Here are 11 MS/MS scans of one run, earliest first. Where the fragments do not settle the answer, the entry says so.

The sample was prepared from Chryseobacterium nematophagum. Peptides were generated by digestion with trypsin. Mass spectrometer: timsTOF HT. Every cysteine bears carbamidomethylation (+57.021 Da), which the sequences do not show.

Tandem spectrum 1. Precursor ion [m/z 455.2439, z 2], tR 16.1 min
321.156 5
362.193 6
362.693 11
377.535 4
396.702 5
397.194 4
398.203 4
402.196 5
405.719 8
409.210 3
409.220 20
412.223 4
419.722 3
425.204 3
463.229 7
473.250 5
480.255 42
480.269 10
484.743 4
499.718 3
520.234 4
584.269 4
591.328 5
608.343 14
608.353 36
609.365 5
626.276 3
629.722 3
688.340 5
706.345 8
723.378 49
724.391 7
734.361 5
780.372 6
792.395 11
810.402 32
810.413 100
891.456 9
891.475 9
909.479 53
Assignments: {"y(2)-17": 321.156, "y(6)^2+": 362.193, "y(7)-18^2+": 396.702, "y(7)-17^2+": 397.194, "int(SDKA)": 402.196, "y(3)": 409.220, "b(4)-18": 412.223, "y(4)-17": 463.229, "y(4)": 480.255, "y(5)-17": 591.328, "y(5)": 608.353, "y(6)-17": 706.345, "y(6)": 723.378, "y(7)-18": 792.395, "y(7)": 810.413, "prec": 909.479}
Potential peptides:
- VSDKAAYR (confidence 0.99)
PTMs: none
Error: +1.8 ppm

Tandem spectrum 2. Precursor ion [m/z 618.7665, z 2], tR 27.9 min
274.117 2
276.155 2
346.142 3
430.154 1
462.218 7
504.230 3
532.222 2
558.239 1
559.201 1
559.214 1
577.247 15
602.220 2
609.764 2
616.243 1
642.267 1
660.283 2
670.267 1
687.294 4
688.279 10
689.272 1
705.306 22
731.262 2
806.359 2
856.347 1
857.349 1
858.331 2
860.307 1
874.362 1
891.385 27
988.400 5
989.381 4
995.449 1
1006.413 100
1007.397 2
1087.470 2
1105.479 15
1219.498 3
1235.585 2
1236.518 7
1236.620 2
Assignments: {"y(2)": 276.155, "b(3)": 346.142, "int(QDGE)": 430.154, "y(4)": 462.218, "a(4)": 504.230, "b(4)": 532.222, "y(5)": 577.247, "prec-18^2+": 609.764, "b(5)-18": 642.267, "b(5)": 660.283, "y(6)-18": 687.294, "y(6)-17": 688.279, "y(6)": 705.306, "y(7)-17": 874.362, "y(7)": 891.385, "y(8)-18": 988.400, "y(8)-17": 989.381, "y(8)": 1006.413, "y(9)-18": 1087.470, "y(9)": 1105.479, "prec": 1236.518}
Potential peptides:
- MVDWQDGEEK (confidence 0.99)
PTMs: none
Error: +4.5 ppm

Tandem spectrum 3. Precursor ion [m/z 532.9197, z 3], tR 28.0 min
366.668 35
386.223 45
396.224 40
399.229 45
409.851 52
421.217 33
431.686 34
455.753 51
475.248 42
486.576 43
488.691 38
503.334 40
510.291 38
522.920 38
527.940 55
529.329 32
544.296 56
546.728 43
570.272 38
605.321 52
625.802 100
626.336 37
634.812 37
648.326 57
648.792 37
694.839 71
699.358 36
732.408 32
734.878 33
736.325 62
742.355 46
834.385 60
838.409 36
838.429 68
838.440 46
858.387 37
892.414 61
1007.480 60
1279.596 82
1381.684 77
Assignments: {"y(4)": 544.296, "y(6)": 838.429, "y(11)": 1381.684}
Potential peptides:
- GSADDKGQFFM[Oxidation]HLK (confidence 0.60)
- another sequence or form (confidence 0.40)

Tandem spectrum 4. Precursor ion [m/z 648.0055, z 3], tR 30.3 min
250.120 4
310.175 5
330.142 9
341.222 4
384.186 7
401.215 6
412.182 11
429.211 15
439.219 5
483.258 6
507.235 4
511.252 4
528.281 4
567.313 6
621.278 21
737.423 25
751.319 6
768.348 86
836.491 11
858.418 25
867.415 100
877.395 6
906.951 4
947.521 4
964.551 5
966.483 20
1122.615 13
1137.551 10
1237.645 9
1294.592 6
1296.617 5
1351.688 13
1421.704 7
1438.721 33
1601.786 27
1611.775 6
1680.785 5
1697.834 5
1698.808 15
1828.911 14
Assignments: {"y(2)": 310.175, "b(3)": 341.222, "y(3)": 439.219, "y(4)": 567.313, "y(6)": 737.423, "y(7)": 836.491, "y(15)^2+": 858.418, "y(8)-17": 947.521, "y(8)": 964.551, "y(10)": 1122.615, "y(11)": 1237.645, "y(12)": 1351.688, "y(13)-17": 1421.704, "y(13)": 1438.721, "y(14)": 1601.786, "y(15)-17": 1698.808, "y(16)": 1828.911}
Potential peptides:
- IINYSNDGTQVGLKEYK (confidence 0.99)
PTMs: none
Error: +5.3 ppm

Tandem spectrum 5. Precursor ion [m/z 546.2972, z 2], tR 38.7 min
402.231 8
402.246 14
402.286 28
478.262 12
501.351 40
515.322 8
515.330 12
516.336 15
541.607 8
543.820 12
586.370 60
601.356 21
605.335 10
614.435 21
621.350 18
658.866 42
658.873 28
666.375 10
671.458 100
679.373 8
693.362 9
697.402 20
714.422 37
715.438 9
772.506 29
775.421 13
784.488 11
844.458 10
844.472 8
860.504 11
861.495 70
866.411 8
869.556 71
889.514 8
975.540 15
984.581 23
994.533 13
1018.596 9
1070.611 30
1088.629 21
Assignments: {"y(3)": 402.246, "y(4)": 515.330, "y(5)": 586.370, "y(6)-17": 697.402, "y(6)": 714.422, "y(7)-17": 844.472, "y(7)": 861.495}
Potential peptides:
- TEFQALLNR (confidence 0.99)
PTMs: none
Error: +2.5 ppm

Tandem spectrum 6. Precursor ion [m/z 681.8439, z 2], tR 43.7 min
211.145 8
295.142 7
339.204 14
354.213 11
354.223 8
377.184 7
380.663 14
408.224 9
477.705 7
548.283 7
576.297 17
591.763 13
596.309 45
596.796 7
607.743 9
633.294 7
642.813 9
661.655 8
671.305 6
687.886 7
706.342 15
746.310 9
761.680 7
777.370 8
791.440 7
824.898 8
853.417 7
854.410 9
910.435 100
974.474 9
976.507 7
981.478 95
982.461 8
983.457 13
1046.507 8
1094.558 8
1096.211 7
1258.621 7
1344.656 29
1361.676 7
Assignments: {"int(PL)": 211.145, "int(GPLA)": 339.204, "y(11)^2+": 596.309, "y(6)": 706.342, "y(7)": 853.417, "y(8)": 910.435, "y(9)": 981.478, "y(10)": 1094.558}
Potential peptides:
- NGPLAGFEVEAMK (confidence 0.99)
PTMs: none
Error: +6.1 ppm

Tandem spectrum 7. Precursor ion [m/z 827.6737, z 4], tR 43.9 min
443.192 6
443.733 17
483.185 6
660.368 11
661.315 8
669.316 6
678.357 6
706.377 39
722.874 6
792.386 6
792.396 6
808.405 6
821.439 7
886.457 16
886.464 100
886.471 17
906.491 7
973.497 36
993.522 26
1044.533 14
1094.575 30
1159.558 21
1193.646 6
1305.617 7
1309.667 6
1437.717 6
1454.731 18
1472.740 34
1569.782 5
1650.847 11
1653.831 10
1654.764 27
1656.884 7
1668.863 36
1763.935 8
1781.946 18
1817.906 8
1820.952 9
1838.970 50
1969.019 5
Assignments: {"y(8)^2+": 443.733, "int(GFYD)": 483.185, "y(6)": 660.368, "int(PENTQV)": 669.316, "b(6)": 678.357, "y(8)": 886.464, "y(9)": 973.497, "b(18)^2+": 993.522, "y(10)": 1044.533, "y(11)": 1159.558, "b(12)": 1309.667, "b(13)-18": 1454.731, "b(13)": 1472.740, "b(14)": 1569.782, "b(15)-18": 1650.847, "b(15)": 1668.863, "b(16)-18": 1763.935, "b(16)": 1781.946, "y(17)-18": 1817.906, "b(17)-18": 1820.952, "b(17)": 1838.970, "b(18)-17": 1969.019}
Potential peptides:
- IADHLQKESISSYPVLGFYDASPENTQVAK (confidence 0.90)
PTMs: none
Error: +7.5 ppm
Looks chimeric with: GTSGSAVTSSIPLSDFK (2+, m/z 827.42): b(8) 661.315, y(6) 706.377, y(8) 906.491, y(10) 1094.575, y(11) 1193.646

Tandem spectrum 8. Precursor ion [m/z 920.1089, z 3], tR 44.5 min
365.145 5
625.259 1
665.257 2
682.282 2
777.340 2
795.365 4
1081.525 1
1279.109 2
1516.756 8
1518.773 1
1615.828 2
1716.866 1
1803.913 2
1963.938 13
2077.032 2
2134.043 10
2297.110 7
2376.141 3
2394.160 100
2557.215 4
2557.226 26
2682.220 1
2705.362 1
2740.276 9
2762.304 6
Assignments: {"b(3)": 365.145, "b(5)": 625.259, "b(6)-17": 665.257, "b(6)": 682.282, "b(7)": 795.365, "y(22)^2+": 1279.109, "y(13)": 1516.756, "y(14)": 1615.828, "y(15)": 1716.866, "y(16)": 1803.913, "y(17)": 1963.938, "y(18)": 2077.032, "y(19)": 2134.043, "y(20)": 2297.110, "y(21)-18": 2376.141, "y(21)": 2394.160, "y(22)": 2557.215}
Potential peptides:
- SNYPYGICSTVPSHIFHTFTNTSK (confidence 0.90)
PTMs: only the fixed ones
Error: +6.9 ppm

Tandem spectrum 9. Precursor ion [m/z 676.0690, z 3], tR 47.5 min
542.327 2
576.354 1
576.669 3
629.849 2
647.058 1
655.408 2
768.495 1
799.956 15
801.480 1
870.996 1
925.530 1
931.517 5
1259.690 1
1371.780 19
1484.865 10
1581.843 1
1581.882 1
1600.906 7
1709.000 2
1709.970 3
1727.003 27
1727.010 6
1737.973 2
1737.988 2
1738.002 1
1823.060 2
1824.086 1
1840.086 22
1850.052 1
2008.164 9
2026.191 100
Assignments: {"b(5)": 542.327, "y(11)^2+": 629.849, "y(17)^3+": 647.058, "b(6)": 655.408, "b(7)": 768.495, "y(14)^2+": 799.956, "y(8)": 931.517, "y(12)": 1371.780, "y(13)": 1484.865, "y(14)-17": 1581.882, "y(15)-18": 1709.000, "y(15)-17": 1709.970, "y(15)": 1727.003, "y(16)-17": 1823.060, "y(16)": 1840.086, "prec": 2026.191}
Potential peptides:
- SVIKNIIVLDMAGREVLR (confidence 0.90)
PTMs: none
Error: +4.1 ppm

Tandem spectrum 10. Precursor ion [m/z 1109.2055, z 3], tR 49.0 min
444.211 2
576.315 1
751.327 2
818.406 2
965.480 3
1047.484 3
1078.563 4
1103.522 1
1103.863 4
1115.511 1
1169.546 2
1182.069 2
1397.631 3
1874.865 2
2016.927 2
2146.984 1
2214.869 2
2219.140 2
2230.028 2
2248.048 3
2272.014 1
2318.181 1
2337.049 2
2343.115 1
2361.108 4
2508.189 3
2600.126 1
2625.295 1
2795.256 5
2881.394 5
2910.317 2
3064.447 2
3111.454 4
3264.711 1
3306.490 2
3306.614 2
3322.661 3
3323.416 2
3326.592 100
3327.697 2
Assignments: {"b(4)": 444.211, "y(5)": 576.315, "y(7)": 818.406, "y(8)": 965.480, "y(9)": 1078.563, "prec-17^3+": 1103.522, "prec-17^3+ M+1": 1103.863, "b(20)-18^2+": 1115.511, "b(20)-18": 2230.028, "b(20)": 2248.048, "b(21)-18": 2343.115, "b(21)": 2361.108, "b(22)": 2508.189, "y(23)": 2625.295, "b(27)": 3064.447, "y(27)": 3111.454}
Potential peptides:
- TINDPCPSGYRVPTSTEWSVLFQNNTVSR (confidence 0.90)
PTMs: only the fixed ones
Error: +3.4 ppm

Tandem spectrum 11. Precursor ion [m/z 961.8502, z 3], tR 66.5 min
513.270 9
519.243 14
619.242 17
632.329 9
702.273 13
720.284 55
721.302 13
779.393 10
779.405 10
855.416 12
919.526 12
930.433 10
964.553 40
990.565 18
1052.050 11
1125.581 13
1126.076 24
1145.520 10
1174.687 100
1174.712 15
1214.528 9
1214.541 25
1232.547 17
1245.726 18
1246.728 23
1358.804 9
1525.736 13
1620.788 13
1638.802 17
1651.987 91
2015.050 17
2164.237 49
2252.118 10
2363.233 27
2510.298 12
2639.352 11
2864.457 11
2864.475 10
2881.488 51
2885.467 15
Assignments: {"int(PITNS)": 513.270, "b(5)": 619.242, "b(6)-18": 702.273, "b(6)": 720.284, "b(8)": 930.433, "y(8)": 964.553, "b(10)": 1145.520, "y(10)": 1174.687, "b(11)-18": 1214.541, "b(11)": 1232.547, "y(11)": 1245.726, "y(11) M+1": 1246.728, "y(12)": 1358.804, "b(14)": 1525.736, "b(15)-18": 1620.788, "b(15)": 1638.802, "y(15)": 1651.987, "y(20)": 2164.237, "b(23)-17": 2510.298}
Potential peptides:
- TCDIETPITNSPPVIAPLPVFYTIPK (confidence 0.90)
PTMs: only the fixed ones
Error: +5.1 ppm
Looks chimeric with: LEEFIFSGTISGIYDPNGKAPVNINGK (3+, m/z 960.83): b(4) 519.243, b(5) 632.329, b(6) 779.393, y(20) 2015.050